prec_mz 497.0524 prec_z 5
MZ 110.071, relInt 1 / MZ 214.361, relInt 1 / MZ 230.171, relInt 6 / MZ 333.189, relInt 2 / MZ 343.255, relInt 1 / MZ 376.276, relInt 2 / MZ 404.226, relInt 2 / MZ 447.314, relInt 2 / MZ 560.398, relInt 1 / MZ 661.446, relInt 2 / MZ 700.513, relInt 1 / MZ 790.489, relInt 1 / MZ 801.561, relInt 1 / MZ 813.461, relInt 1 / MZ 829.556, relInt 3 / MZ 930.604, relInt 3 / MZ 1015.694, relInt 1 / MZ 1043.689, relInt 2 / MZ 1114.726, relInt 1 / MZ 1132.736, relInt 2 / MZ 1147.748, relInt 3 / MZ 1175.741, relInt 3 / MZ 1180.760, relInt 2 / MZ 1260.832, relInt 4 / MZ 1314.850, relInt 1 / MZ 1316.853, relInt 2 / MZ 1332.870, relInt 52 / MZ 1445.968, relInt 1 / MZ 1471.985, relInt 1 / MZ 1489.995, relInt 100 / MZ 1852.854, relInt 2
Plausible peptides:
1. VC[+57.0215]K[+229.1629]SHLLDC[+57.0215]C[+57.0215]PHDILAGTR (possible)
Measured neutral mass: 2480.226 Da
Marked peaks:
* 333.19 = y3
* 404.23 = y4
* 110.07 = imm. H
* 230.17 = whole tag

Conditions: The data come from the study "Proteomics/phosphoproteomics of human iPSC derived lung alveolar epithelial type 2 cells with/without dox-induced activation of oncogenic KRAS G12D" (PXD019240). Sampled organism(s): Homo sapiens. Recorded for this sample: strain: iPSC line with NKX2-1 GFP and SFTPC tdTomato reporters; material: iPSC-derived alveolar epithelial type 2 cells; genotype: doxycycline-inducible KRAS G12D in AAVS1; extract: whole proteome; tmt mix: doxycycline vs vehicle. The protease here was trypsin. Acquisition was done on Q Exactive HF-X. Peaks come from MaxQuant's processed lists, in which most multiply charged fragments are given as 1+.